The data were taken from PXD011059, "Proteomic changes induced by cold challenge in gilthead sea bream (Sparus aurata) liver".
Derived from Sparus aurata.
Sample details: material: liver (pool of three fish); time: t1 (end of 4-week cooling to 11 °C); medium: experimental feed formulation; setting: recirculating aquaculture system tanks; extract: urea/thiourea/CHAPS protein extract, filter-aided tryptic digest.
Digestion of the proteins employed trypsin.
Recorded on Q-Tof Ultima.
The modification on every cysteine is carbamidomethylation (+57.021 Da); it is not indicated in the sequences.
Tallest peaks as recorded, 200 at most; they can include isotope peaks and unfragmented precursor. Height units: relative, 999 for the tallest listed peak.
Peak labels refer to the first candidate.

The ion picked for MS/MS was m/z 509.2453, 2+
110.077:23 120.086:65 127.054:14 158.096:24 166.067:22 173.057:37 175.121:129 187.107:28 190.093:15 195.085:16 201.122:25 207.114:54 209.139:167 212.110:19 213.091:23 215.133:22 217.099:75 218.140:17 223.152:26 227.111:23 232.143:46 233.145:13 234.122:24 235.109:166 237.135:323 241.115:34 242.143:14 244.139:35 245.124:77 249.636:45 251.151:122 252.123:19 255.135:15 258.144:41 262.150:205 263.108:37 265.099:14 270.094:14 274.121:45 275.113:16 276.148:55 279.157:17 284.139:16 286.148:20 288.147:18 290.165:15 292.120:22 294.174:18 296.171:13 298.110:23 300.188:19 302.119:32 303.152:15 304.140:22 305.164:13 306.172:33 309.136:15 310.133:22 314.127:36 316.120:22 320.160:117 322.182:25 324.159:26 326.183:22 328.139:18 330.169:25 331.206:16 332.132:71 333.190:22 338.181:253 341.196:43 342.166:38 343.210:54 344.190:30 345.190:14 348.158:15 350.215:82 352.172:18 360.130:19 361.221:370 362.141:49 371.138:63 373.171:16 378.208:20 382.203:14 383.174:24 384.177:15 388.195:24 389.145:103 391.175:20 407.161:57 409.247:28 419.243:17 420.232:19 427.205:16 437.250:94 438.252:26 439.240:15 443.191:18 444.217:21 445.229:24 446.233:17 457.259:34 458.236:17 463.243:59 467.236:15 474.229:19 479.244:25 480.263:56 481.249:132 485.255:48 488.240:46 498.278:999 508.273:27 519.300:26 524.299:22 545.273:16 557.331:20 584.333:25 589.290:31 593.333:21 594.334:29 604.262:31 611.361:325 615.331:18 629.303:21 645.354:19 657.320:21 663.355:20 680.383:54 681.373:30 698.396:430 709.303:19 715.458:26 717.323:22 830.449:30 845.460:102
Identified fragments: y1 175.12, y2 262.15, y3 361.22, y4 498.28, y4++ 249.64, y5 611.36, y6 698.40, y7 845.46, b2 173.06, b4 407.16, b6 657.32, y1-NH3 158.10, y2-H2O 244.14, y2-NH3 245.12, y3-H2O 343.21, y3-NH3 344.19, y4-H2O 480.26, y4-NH3 481.25, y5-NH3 594.33, y6-H2O 680.38, y6-NH3 681.37, y6-NH3++ 341.20, b3-H2O 302.12, b4-H2O 389.15, a6 629.30, internal-VS 187.11, internal-SI 201.12, internal-FS-CO 207.11, internal-HV-CO 209.14, internal-FS-H2O 217.10, internal-IH-CO 223.15, internal-FS 235.11, internal-HV 237.14, internal-IH 251.15, internal-DF 263.11, internal-SIH 338.18, internal-IHV 350.22, internal-SIHV 437.25, internal-FSIH 485.26, y3-NH3 isotope 345.19, internal-SIHV isotope 438.25
Candidates:
- GDFSIHVSR (prob. 0.99)
Modifications: none | Elemental formula: C44H68N14O14 | Mass error: -27.4 ppm | Intensity explained: 67% | Organism: Sparus aurata | Measured neutral mass: 1016.476 Da | Residues whose order the peaks leave open: G1-D2